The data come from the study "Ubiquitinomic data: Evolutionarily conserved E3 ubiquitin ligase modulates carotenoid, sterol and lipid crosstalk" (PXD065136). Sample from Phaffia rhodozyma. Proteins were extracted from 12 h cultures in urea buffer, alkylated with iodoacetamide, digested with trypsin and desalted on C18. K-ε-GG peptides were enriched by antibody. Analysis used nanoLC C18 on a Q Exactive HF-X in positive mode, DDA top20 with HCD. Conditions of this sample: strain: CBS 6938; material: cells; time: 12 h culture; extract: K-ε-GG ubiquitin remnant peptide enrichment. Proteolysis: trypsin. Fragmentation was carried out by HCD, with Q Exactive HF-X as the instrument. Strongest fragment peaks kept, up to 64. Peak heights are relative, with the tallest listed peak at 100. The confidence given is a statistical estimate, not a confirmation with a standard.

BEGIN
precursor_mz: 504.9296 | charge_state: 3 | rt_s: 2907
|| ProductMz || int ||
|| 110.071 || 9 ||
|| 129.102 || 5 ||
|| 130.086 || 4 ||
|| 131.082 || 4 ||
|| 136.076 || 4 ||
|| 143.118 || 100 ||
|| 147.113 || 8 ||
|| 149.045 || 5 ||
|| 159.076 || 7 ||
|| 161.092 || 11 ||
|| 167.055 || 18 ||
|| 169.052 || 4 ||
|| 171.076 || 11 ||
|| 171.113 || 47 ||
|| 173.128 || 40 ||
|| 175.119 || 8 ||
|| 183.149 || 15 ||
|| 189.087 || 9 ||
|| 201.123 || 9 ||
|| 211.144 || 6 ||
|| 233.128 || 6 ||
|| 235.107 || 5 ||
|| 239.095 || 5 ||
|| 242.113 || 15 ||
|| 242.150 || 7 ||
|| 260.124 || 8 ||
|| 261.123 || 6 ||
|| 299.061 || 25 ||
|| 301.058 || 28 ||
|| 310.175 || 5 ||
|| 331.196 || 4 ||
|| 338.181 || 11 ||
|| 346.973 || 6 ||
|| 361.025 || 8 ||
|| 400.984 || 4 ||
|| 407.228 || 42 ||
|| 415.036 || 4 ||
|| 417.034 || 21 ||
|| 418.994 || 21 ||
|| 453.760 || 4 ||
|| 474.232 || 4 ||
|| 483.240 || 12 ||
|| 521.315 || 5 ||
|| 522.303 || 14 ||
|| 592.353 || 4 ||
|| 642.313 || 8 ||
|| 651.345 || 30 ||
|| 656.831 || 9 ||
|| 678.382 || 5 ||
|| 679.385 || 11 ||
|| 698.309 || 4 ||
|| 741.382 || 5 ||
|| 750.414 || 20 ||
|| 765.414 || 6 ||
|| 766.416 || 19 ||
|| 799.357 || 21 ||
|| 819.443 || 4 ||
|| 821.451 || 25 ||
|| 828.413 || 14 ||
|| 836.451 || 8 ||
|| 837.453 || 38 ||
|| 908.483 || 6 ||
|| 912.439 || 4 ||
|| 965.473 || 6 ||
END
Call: SLAYIHSVGIC[Carbamidomethyl]HR
How sure: very high
Also possible: none
PTMs: carbamidomethylation on C11; Formula: C66H105N21O18S; Calculated mass: 1511.7667 Da; Mass error: +0.2 ppm; Backbone bonds with an ion: 6 of 12; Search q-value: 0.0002; Source protein: Pkinase-domain-containing protein (A0A0F7SEJ6); Residues: 164-176; Measured neutral mass: 1511.767 Da; Stretches of unproven order: S1-L2, A3-I5, G9-H12
Interpreted peaks: 175.119 -> y1 | 642.313 -> y5 | 741.382 -> y6 | 828.413 -> y7 | 965.473 -> y8 | 483.240 -> y8^2 | 656.831 -> y11^2 | 201.123 -> b2 | 474.232 -> y8-H2O^2 | 173.128 -> a2 | 110.071 -> imm H | 136.076 -> imm Y